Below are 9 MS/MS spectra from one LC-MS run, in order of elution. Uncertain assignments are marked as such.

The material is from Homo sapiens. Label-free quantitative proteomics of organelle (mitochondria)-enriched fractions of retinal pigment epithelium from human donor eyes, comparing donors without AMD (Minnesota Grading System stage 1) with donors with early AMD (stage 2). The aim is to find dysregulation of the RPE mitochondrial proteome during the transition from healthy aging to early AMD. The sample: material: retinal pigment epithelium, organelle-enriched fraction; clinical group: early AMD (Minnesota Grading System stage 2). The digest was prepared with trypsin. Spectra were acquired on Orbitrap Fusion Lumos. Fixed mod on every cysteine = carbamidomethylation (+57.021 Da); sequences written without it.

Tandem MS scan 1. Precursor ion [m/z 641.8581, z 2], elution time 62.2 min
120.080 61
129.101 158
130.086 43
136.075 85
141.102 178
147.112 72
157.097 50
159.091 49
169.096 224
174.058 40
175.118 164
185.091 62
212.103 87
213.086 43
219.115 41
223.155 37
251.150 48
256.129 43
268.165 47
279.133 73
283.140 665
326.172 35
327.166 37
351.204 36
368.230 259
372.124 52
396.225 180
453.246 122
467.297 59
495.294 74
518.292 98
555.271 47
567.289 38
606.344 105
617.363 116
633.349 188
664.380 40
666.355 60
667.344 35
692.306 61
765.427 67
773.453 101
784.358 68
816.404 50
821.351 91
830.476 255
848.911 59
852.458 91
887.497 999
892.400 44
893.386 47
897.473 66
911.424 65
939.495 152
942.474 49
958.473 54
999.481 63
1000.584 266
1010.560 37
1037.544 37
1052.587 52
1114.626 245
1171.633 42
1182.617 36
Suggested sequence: unidentified

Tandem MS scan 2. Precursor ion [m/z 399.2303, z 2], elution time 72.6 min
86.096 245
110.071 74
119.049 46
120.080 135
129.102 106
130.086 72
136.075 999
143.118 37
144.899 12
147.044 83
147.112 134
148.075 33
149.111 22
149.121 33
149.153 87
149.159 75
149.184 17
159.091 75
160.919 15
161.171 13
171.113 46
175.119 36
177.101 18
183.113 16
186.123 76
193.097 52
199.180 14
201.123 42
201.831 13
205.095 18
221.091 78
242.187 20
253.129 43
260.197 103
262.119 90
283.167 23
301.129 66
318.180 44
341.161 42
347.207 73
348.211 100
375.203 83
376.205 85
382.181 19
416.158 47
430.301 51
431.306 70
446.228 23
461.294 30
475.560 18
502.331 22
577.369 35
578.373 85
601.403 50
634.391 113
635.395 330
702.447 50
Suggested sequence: none found

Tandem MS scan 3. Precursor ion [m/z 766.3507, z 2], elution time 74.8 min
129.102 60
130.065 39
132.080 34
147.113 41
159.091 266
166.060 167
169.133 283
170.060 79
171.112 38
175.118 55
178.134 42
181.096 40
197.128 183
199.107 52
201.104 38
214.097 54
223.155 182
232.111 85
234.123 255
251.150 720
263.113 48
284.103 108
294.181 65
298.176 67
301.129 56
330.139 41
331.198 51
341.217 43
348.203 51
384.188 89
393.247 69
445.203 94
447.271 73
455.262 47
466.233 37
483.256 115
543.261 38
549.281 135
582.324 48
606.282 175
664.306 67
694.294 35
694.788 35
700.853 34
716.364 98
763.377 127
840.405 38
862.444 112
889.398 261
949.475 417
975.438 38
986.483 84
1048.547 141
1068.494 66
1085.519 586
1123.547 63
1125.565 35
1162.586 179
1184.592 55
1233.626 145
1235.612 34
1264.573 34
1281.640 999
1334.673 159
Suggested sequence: unknown
Part of the spectrum fits: VPTANVSVVDLTCR, 2+, precursor 765.90. Ions: y1 175.118, b2 197.128, b3 298.176, b5 483.256, y4 549.281, b6 582.324, y5 664.306, y6 763.377, y7 862.444, y8 949.475, y9 1048.547, y10 1162.586, y11 1233.626, y12 1334.673

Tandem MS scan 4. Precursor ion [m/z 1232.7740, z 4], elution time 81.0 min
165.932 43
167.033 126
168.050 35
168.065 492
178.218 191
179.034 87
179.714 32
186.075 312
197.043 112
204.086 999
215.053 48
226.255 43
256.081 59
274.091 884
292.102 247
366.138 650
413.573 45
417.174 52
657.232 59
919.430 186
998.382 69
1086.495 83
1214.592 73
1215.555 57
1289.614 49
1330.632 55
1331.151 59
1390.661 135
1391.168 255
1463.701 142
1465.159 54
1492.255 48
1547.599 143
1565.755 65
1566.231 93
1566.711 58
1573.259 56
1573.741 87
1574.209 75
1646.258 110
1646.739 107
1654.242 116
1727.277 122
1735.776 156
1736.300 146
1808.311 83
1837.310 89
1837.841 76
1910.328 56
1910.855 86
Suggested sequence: no peptide assigned

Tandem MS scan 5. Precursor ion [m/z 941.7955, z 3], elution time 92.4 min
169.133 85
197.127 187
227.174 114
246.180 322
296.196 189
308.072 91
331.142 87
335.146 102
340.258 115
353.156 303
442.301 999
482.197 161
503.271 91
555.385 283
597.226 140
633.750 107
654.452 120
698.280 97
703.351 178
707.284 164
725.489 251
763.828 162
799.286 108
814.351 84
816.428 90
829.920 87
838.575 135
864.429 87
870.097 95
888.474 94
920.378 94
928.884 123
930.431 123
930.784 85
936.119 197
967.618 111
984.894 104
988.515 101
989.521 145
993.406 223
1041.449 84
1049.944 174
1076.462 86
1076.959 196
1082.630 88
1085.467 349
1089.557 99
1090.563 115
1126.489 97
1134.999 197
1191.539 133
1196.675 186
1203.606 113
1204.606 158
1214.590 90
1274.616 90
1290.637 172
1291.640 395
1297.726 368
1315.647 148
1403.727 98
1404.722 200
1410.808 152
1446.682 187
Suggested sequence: TNHEDSDKDHSFLTNDELAVLPVVK, 99%
Monoisotopic mass: 2822.3723 Da; Organism: Homo sapiens; Order taken from the database: T1-N2, S6-D7, K8-S11, P22-V23, V24-K25
Ion assignments:
internal-PV-CO: 169.133
internal-PV: 197.127
y2: 246.180
internal-PVV: 296.196
b3-H2O: 335.146
b3: 353.156
y4: 442.301
b4: 482.197
y5: 555.385
b5: 597.226
b11++: 633.750
y6: 654.452
b12-H2O++: 698.280
b12++: 707.284
y7: 725.489
b13++: 763.828
b7: 799.286
b14++: 814.351
y8: 838.575
y23+++: 870.097
b16-NH3++: 920.378
b16++: 928.884
precursor-NH3+++: 936.119
y9: 967.618
b17-NH3++: 984.894
b17++: 993.406
b18++: 1049.944
b19-H2O++: 1076.462
b19-NH3++: 1076.959
y10: 1082.630
b19++: 1085.467
b20-NH3++: 1126.489
b20++: 1134.999
b21++: 1191.539
y11: 1196.675
y12: 1297.726
y13: 1410.808
Another precursor seems to contribute: AVCM(ox)LSNTTAIAEAWAR, 2+, precursor 940.95. Ions: b3 331.142, y4 503.271, y6 703.351, y7 816.428, y9 988.515, y10 1089.557, y11 1203.606, y12 1290.637, y13 1403.727

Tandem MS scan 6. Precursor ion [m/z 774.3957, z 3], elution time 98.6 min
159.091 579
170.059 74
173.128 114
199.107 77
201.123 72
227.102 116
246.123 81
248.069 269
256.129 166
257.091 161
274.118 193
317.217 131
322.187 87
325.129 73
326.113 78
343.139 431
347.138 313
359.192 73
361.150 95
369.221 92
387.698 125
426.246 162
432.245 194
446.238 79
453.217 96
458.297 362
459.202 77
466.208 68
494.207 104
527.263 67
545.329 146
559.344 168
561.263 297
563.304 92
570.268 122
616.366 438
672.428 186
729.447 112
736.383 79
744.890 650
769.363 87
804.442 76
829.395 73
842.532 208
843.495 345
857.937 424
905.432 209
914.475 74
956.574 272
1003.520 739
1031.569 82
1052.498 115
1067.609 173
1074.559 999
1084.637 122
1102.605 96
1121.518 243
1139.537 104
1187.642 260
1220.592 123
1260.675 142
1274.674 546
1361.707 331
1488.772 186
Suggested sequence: not identified
Part of the spectrum fits: AIHIHSDMFSVQNGLLTPTLK, 3+, precursor 774.75. Ions: b3 322.187, y4 458.297, y5 559.344, y6 672.428, y8 842.532, b8 905.432, y9 956.574, b9 1052.498, y10 1084.637, b10 1139.537

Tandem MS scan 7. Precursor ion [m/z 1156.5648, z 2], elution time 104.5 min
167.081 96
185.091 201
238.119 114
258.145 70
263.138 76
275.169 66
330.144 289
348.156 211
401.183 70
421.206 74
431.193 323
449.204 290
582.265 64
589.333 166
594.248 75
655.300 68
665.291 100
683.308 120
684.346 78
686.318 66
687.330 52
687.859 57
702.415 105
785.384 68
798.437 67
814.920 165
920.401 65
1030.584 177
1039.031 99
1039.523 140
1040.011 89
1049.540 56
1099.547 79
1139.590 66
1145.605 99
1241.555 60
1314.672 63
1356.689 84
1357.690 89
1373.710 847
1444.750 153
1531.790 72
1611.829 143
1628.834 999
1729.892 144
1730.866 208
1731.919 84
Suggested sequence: no peptide assigned
Part of the spectrum fits: YAPSYTPSAPMDTNLLSNIQK, 2+, precursor 1156.07. Ions: y2 275.169, y5 589.333, b6 683.308, y6 702.415, y9 1030.584, y12 1373.710, y13 1444.750, y15 1628.834

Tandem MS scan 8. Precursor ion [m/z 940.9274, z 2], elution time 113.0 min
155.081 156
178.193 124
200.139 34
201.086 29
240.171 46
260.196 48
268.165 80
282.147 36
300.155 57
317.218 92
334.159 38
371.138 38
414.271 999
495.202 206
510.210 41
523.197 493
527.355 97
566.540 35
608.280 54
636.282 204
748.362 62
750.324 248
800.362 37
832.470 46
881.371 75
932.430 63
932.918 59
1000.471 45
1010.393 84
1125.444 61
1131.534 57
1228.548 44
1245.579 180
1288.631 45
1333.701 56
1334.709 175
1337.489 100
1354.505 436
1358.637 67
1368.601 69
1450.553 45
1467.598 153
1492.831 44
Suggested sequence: no confident match

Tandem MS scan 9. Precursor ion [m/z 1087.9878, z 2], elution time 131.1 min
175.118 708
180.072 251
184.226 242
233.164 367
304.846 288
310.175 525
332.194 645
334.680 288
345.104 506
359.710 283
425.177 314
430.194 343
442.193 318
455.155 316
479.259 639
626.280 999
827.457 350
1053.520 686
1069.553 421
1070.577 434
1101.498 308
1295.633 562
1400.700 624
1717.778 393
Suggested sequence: no peptide assigned